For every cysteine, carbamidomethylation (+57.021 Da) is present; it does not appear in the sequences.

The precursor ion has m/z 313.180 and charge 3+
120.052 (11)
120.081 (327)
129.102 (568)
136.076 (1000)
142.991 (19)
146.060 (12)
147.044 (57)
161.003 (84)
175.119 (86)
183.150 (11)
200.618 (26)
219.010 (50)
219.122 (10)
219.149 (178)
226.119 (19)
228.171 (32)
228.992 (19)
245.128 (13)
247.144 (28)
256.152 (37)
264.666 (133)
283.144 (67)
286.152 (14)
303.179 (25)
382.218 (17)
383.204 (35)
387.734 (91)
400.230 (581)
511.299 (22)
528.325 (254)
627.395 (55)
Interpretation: YFVKPQR
Confidence: 0.99
Mods: none
Chemical formula: C45H68N12O10
Intensity explained: 78%
Bonds covered: 6 of 6
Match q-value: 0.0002
Peak labels: 120.08 -> imm F, 136.08 -> imm Y, 175.12 -> y1, 200.62 -> y3(2+), 219.15 -> internal FV-CO, 226.12 -> internal PQ, 228.17 -> internal VK, 247.14 -> internal FV, 256.15 -> y4-NH3(2+), 264.67 -> y4(2+), 283.14 -> a2, 286.15 -> y2-NH3, 303.18 -> y2, 382.22 -> y3-H2O, 383.20 -> y3-NH3, 387.73 -> y6(2+), 400.23 -> y3, 511.30 -> y4-NH3, 528.33 -> y4, 627.40 -> y5

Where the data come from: Sample details: organism: Metallosphaera javensis; material: whole cells; treatment: none (host monoculture). Proteolytic enzyme: trypsin. Instrument used: Orbitrap Exploris 480. Fragmentation used: HCD.